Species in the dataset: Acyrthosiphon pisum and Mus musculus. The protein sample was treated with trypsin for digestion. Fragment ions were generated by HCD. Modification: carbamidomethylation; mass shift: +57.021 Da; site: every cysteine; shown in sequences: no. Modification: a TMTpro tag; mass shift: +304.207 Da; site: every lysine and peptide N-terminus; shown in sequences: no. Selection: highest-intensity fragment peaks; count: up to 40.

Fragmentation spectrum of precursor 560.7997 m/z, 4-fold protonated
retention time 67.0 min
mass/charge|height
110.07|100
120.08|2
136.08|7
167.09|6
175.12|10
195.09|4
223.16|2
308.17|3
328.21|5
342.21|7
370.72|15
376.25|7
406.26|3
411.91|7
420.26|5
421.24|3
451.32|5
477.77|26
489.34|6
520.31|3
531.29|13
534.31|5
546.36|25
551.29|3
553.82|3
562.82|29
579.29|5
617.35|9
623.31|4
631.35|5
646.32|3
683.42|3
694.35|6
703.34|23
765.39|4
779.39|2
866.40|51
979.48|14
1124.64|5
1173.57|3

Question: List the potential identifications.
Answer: ALGHGVDLGHIYGDNLER (99%)

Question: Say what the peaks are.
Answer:
m/z 110.07: immonium H
m/z 136.08: immonium Y
m/z 167.09: int GH-28
m/z 175.12: y1
m/z 195.09: int GH
m/z 308.17: int LGH
m/z 342.21: b4^2
m/z 370.72: b5^2
m/z 376.25: b1
m/z 420.26: b6^2
m/z 421.24: b10^3
m/z 477.77: b7^2
m/z 489.34: b2
m/z 531.29: y4
m/z 534.31: b8^2
m/z 546.36: b3
m/z 553.82: b9-18^2
m/z 562.82: b9^2
m/z 631.35: b10^2
m/z 646.32: y5
m/z 683.42: b4
m/z 703.34: y6
m/z 779.39: y14^2
m/z 866.40: y7
m/z 979.48: y8
m/z 1124.64: b9
m/z 1173.57: y10